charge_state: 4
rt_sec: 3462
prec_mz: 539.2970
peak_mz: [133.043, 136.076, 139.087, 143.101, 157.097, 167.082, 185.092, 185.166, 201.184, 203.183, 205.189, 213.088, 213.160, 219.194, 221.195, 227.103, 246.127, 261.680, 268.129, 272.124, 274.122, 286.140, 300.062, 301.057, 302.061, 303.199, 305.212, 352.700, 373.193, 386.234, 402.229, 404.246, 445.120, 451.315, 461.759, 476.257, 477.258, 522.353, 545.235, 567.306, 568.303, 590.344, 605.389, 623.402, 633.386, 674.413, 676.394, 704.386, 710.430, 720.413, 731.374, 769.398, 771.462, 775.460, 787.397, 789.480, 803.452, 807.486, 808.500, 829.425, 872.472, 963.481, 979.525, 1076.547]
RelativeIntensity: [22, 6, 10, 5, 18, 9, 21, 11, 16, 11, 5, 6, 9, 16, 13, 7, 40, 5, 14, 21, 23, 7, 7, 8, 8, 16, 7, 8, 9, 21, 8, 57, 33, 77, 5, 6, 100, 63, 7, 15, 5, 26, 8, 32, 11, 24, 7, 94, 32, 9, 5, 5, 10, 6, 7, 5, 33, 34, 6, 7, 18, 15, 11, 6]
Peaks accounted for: {"y1": 451.32, "y2": 522.35, "y2++": 261.68, "y3": 623.40, "y4": 710.43, "y5": 807.49, "y5++": 404.25, "y6++": 461.76, "y7": 979.53, "b2": 477.26, "b3": 590.34, "b4": 704.39, "b5": 803.45, "b6": 963.48, "y3-H2O": 605.39, "y3-H2O++": 303.20, "y5-H2O": 789.48, "a4": 676.39, "a5": 775.46, "int(VG)": 157.10, "int(PS-H2O)": 167.08, "int(PS)": 185.09, "int(IV-CO)": 185.17, "int(DP)": 213.09, "int(IV)": 213.16, "int(C[+57.0215]I-CO)": 246.13, "int(PST-H2O)": 268.13, "int(VGD)": 272.12, "int(C[+57.0215]I)": 274.12, "int(PST)": 286.14, "int(VC[+57.0215]I)": 373.19, "imm(C(cam))": 133.04, "cleaved tag": 305.21, "y5 isotope": 808.50}
Suggested sequence: [+304.2054]-GDINVC[+57.0215]IVGDPSTAK[+304.2054]
Conf.: firm, 99%
Bond coverage: 12 of 14 | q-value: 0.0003 | Source protein: DNA replication licensing factor MCM6 (Mcm6, Q62724) | Position in protein: 74-88 | Measured neutral mass: 2153.159 Da

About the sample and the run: Species of origin: Rattus rattus. Sample conditions: material: INS-1E insulinoma cells; strain: INS-1E. The proteins were cleaved with trypsin. Peptides were fragmented with HCD and the spectra were recorded on LTQ Orbitrap Velos.